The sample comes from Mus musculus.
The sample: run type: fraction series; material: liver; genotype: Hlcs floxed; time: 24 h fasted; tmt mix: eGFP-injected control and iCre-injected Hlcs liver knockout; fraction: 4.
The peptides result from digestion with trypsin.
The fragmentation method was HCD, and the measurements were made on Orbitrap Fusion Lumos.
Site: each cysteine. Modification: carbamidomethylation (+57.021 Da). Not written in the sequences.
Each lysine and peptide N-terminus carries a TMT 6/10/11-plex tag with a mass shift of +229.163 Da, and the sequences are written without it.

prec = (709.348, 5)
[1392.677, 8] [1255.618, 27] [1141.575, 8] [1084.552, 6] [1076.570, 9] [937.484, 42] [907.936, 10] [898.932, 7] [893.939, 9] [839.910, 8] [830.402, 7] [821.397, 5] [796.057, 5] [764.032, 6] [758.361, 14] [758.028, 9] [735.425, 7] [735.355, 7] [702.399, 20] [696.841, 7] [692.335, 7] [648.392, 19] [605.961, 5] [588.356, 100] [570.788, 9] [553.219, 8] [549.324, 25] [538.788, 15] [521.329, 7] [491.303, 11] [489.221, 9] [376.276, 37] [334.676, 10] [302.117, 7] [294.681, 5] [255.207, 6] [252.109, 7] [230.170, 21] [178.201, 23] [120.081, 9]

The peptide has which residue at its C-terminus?
K = lysine.

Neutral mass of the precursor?
3541.704 Da. Working: subtract the proton mass 1.00728 from the m/z, then multiply by 5.

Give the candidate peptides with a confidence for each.
1) VGYVSSDFGNHPTSHLM[Oxidation]QSIPGM[Oxidation]HNPDK (very high)

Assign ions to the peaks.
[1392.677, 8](b11) [1255.618, 27](b10) [1141.575, 8](b9) [1084.552, 6](b8) [1076.570, 9](y8-CH4SO) [937.484, 42](b7) [907.936, 10](b15++) [898.932, 7](b15-H2O++) [893.939, 9](unknown) [839.910, 8](unknown) [830.402, 7](b14-H2O++) [821.397, 5](unknown) [796.057, 5](unknown) [764.032, 6](b19+++) [758.361, 14](unknown) [758.028, 9](unknown) [735.425, 7](b5) [735.355, 7](unknown) [702.399, 20](y4) [696.841, 7](b11++) [692.335, 7](b17+++) [648.392, 19](b4) [605.961, 5](unknown) [588.356, 100](y3) [570.788, 9](y8++) [553.219, 8](internal-PGM[Oxidation]HN) [549.324, 25](b3) [538.788, 15](y8-CH4SO++) [521.329, 7](a3) [491.303, 11](y2) [489.221, 9](unknown) [376.276, 37](y1) [334.676, 10](unknown) [302.117, 7](internal-PGM[Oxidation]) [294.681, 5](y3++) [255.207, 6](unknown) [252.109, 7](internal-NH) [230.170, 21](cleaved tag) [178.201, 23](unknown) [120.081, 9](immonium F)

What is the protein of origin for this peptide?
UDP-N-acetylglucosamine--peptide N-acetylglucosaminyltransferase 110 kDa subunit (Ogt, Q8CGY8), residues 558 to 585.